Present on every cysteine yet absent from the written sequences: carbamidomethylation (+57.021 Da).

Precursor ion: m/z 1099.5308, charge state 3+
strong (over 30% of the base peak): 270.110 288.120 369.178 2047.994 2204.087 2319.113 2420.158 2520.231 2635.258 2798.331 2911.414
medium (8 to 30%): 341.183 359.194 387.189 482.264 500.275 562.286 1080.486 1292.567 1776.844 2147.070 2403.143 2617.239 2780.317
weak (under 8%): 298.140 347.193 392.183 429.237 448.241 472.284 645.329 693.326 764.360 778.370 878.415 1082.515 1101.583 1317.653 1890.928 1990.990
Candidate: ADTVLYDVTDGVGTITLNRPDAMNAMNTEAK
Confidence in the match: secure
Modified residues: none | Precursor error: +0.2 ppm | Matched intensity: 67% | Protein: 1,2-epoxyphenylacetyl-CoA isomerase (paaG2, A0ABY3Z040) | Location: 2-32 | Neutral mass: 3295.571 Da | Residues the ladder does not order: A1-T3, Y6-D7, T14-I15, T16-R19, P20-D21, A22-M23, E29-K31
Explained peaks:
m/z 347.193: y3
m/z 448.241: y4
m/z 562.286: y5
m/z 693.326: y6
m/z 764.360: y7
m/z 878.415: y8
m/z 1080.486: y10
m/z 1292.567: y12
m/z 1776.844: y16
m/z 1990.990: y18
m/z 2047.994: y19
m/z 2147.070: y20
m/z 2204.087: y21
m/z 2319.113: y22
m/z 2420.158: y23
m/z 288.120: b3
m/z 387.189: b4
m/z 500.275: b5
m/z 778.370: b7
m/z 2403.143: y23-NH3
m/z 2617.239: y25-NH3
m/z 2780.317: y26-NH3
m/z 270.110: b3-H2O
m/z 369.178: b4-H2O
m/z 482.264: b5-H2O
m/z 645.329: b6-H2O
m/z 359.194: a4
m/z 392.183: internal LYD
m/z 429.237: internal DTVL

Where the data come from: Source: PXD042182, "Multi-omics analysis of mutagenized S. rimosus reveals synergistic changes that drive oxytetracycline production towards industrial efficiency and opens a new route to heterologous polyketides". Species sampled: Streptomyces rimosus subsp. rimosus. Conditions of this sample: material: cells. Protein digestion was performed with trypsin. Instrument | Q Exactive HF. These are deconvoluted peaks, so an ion of higher charge, the precursor included, can appear at its 1+ m/z.